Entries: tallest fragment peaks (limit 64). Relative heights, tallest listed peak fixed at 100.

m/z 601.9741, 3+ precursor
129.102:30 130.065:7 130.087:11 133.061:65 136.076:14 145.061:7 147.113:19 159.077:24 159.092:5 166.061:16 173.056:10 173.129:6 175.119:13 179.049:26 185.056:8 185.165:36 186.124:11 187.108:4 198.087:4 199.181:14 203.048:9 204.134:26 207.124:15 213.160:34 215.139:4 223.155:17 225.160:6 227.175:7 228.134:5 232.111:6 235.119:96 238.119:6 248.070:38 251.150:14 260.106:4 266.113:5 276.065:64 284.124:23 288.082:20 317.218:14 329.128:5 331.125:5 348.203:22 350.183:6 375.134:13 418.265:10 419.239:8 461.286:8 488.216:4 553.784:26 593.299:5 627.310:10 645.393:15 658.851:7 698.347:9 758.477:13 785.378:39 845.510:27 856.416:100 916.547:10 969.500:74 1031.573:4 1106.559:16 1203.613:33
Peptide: N(+0.98)C(+57.02)VILPHIASASYTTR, 99%
Mods: deamidation on N1 and carbamidomethylation on C2; Chemical formula: C78H126N22O25S; Calculated monoisotopic mass: 1802.8985 Da; Precursor error: +1.1 ppm; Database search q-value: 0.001; From protein: Glyoxylate reductase/hydroxypyruvate reductase (grhprb, A0A8C4IWT2); Taxon: Dicentrarchus labrax
Annotated peaks: y_1 +R at 175.119, y_5 at 627.310, y_7 +SA at 785.378, y_8 +A at 856.416, y_9 +I at 969.500, y_11 +PH at 1203.613, y_12^2 +L at 658.851, b_2 +N(+0.98)C(+57.02) at 276.065, b_3 +V at 375.134, b_4 +I at 488.216, b_10 at 1106.559, b_10^2 at 553.784, y_11-H2O^2 at 593.299, a_2 at 248.070, int(LPH) at 348.203, int(PHIA) at 419.239, int(ILPH) at 461.286, imm. Y at 136.076

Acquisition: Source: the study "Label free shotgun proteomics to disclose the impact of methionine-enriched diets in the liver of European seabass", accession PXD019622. Origin (species): Dicentrarchus labrax. The sample: material: liver; time: 85 days of feeding. The sample was digested using trypsin. Instrument used: Q Exactive.